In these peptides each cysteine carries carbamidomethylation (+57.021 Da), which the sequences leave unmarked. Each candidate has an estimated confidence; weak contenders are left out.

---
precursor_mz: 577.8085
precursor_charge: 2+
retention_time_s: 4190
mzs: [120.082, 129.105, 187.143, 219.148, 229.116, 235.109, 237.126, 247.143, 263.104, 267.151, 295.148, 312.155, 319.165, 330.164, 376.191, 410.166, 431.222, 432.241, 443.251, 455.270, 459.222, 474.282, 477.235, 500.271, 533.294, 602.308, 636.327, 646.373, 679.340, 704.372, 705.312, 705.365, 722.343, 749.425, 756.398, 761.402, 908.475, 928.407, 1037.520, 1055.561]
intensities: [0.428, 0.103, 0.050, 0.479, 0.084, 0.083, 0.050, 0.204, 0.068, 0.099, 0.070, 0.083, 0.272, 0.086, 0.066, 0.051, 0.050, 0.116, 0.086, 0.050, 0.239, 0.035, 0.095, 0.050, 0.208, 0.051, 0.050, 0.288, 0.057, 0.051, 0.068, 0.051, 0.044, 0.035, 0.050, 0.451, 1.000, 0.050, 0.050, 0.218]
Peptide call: VFFDITIDGK, confident
Elemental formula: C55H83N11O16 | Calculated mass: 1153.6019 Da | Precursor mass error: +0.5 ppm | Share of listed intensity explained: 78% | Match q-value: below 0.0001 | Measured neutral mass: 1153.602 Da | Order taken from the database: D8-K10
Fragment annotation:
120.082 → immonium F
219.148 → a2
235.109 → int FD-CO
247.143 → b2
263.104 → int FD
267.151 → y5++
312.155 → int DIT-H2O
319.165 → y3
330.164 → int DIT
376.191 → int FDI
432.241 → y4
443.251 → int DITI
477.235 → int FDIT
533.294 → y5
646.373 → y6
705.365 → b6-H2O
761.402 → y7
908.475 → y8
1037.520 → y9-H2O
1055.561 → y9

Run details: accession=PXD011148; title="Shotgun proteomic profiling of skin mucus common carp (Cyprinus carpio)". The sample derives from Cyprinus carpio. Experimental condition: material: skin mucus; treatment: Ichthyophthirius multifiliis exposure by cohabitation; time: 1 day post-exposure; group: exposed 1 day. Digestion was done with trypsin. Source instrument: TripleTOF 5600.